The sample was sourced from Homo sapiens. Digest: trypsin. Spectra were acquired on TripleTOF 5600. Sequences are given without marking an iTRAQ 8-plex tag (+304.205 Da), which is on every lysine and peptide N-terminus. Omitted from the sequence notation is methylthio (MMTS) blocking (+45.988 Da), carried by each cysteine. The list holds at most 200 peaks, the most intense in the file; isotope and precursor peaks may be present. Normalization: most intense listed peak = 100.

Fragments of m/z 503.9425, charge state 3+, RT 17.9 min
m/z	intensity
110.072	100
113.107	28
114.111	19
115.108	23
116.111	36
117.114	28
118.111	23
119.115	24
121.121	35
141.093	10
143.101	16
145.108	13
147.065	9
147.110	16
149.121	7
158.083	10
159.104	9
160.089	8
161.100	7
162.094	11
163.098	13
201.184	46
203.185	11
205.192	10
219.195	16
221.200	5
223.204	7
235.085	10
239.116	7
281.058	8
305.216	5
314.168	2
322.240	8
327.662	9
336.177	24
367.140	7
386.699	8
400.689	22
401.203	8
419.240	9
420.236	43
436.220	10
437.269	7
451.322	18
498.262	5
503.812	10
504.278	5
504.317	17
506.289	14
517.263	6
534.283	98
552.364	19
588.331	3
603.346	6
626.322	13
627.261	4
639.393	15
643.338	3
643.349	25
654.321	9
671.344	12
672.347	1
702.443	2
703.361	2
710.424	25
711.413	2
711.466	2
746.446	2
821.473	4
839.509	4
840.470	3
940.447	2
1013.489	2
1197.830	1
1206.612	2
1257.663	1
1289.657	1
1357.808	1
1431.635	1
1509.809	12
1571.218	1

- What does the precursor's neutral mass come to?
  Neutral mass = 3 × (m/z − 1.00728) = 1508.806 Da.

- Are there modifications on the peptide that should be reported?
  No, none to report.

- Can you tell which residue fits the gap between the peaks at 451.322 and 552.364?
  Observed 101.042, residue mass 101.048, matched to threonine (T).

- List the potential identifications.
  {"DNHEASTK": "99%"}

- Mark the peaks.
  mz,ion
451.32,y1
552.36,y2
639.39,y3
710.42,y4
420.24,b1
534.28,b2
671.34,b3
336.18,b3++
400.69,b4++
436.22,b5++
821.47,y5-H2O
517.26,b2-NH3
654.32,b3-NH3
327.66,b3-NH3++
940.45,b6-H2O
506.29,a2
643.35,a3
498.26,precursor-NH3+++
1509.81,precursor
110.07,immonium H
113.11,reporter ion
114.11,reporter ion
115.11,reporter ion
116.11,reporter ion
117.11,reporter ion
118.11,reporter ion
119.12,reporter ion
121.12,reporter ion
672.35,b3 iso1

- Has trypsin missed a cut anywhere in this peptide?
  There are none.

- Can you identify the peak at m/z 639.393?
  mz=639.393; ion=y3; description=the last 3 residues (STK), charge 1+

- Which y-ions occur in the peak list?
  y1, y2, y3 and y4.